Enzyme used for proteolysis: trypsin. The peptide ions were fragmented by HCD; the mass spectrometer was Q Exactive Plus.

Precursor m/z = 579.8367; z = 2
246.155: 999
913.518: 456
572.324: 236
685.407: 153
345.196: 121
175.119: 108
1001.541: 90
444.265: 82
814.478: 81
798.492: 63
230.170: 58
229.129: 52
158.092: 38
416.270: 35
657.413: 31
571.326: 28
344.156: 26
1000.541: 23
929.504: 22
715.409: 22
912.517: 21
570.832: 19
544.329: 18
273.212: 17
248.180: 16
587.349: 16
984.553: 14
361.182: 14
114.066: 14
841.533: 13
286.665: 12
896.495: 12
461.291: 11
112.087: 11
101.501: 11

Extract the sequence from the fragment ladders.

The precursor ion at m/z 579.8367 carries charge 2+, so its neutral mass is 1157.659 Da.

The y series is read from the C-terminus and starts from water plus a proton (19.018):
y1 175.119: +156.101 = R
y2 246.155: +71.036 = A
y3 361.182: +115.027 = D
y5 587.349: +226.167 = maybe L/I + L/I
y6 715.409: +128.060 = Q
y7 814.478: +99.069 = V
End of the y ladder to MH+: 344.19 = D with the terminal +229.16

The b series goes from the N-terminus, and its starting value is a proton (1.007):
b1 345.196: +344.189 = D with the terminal +229.16
b2 444.265: +99.069 = V
b3 572.324: +128.059 = Q
b4 685.407: +113.083 = L/I
b5 798.492: +113.085 = L/I
b6 913.518: +115.026 = D
b7 984.553: +71.035 = A
Last b ion to MH+ minus water: 156.10 = R

The matched sequence, (+229.16)-DVQILDAR, has a theoretical mass of 1157.661 Da. The ladders do not distinguish L from I.

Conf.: almost certain, 99%
Fragment annotation:
imm(R-NH3): 112.09
y1-NH3: 158.09
y1: 175.12
y2-NH3: 229.13
cleaved tag: 230.17
y2: 246.16
y3-NH3: 344.16
b1: 345.20
y3: 361.18
a2: 416.27
b2: 444.27
a3: 544.33
precursor-H2O(2+): 570.83
precursor-NH3(2+): 571.33
b3: 572.32
y5: 587.35
a4: 657.41
b4: 685.41
y6: 715.41
b5: 798.49
y7: 814.48
b6-NH3: 896.50
b6: 913.52
b7: 984.55